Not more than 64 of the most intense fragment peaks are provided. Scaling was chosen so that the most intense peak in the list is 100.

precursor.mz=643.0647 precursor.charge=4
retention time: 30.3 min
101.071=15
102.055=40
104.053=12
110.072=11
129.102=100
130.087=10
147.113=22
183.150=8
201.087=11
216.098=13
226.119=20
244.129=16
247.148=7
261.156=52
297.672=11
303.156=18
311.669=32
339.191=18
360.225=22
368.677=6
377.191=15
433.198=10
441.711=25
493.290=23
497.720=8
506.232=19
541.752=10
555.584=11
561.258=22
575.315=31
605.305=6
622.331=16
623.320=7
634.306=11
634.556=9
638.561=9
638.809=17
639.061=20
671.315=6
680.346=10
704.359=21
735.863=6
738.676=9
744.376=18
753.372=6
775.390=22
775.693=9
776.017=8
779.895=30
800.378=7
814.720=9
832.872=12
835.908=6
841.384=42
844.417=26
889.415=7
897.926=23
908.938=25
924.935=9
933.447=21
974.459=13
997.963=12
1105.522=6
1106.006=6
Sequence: KVQHEMEEAQERADIAESQVNK - near certain
PTMs: none | Molecular formula: C105H173N33O40S | Explained intensity: 86%
Explained peaks: y1-H2O 129.102 | y2 261.156 | b14++ 841.384 | imm(E) 102.055 | b5++ 311.669 | y5 575.315 | y14++ 779.895 | y15++ 844.417 | y16++ 908.938 | b7++ 441.711 | b4 493.290 | b15++ 897.926 | b14+++ 561.258 | y3 360.225 | y1 147.113 | y7 775.390 | y6 704.359 | b16++ 933.447 | precursor-NH3++++ isotope 639.061 | b8++ 506.232 | b5-NH3++ 303.156 | y13++ 744.376 | precursor-NH3++++ 638.809 | b5 622.331 | y2-NH3 244.129 | b6++ 377.191 | imm(Q) 101.071 | SQ internal 216.098 | y17++ 974.459 | b17++ 997.963 | imm(M) 104.053 | b14-NH3++ 832.872 | imm(H) 110.072 | EA internal 201.087 | y1-NH3 130.087 | b7-NH3++ 433.198 | b9++ 541.752 | y12++ 680.346 | precursor-H2O++++ 638.561 | y19+++ 738.676 | b16-NH3++ 924.935 | b8-NH3++ 497.720 | b15-NH3++ 889.415 | b4++ 247.148 | y15-NH3++ 835.908 | b5-NH3 605.305 | y13-NH3++ 735.863 | b6 753.372 | b6-NH3++ 368.677

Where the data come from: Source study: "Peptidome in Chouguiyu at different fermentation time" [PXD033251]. This one is from Siniperca chuatsi. The study profiles the peptidome of Chouguiyu, a traditional fermented mandarin fish, after 0, 4 and 8 days of fermentation, with three samples per time point. It aims to identify ACE inhibitory peptides, their precursor proteins, and the microbes whose proteases may form them. Fish homogenised in 0.01 M HCl, ethanol precipitation of protein, desalting, lyophilisation, Oasis HLB and MCX cleanup; Easy-nLC 1200 C18 90 min gradient, Q Exactive HF-X positive mode, m/z 350-1500, data-dependent top-20 MS/MS. Sample details: material: fermented fish (Chouguiyu); treatment: spontaneous fermentation; time: 8 days fermentation; extract: peptide extract (0.01 M HCl, ethanol deproteinised). Keep in mind that nobody digested this sample with a protease before measuring it. Peptides were fragmented with HCD.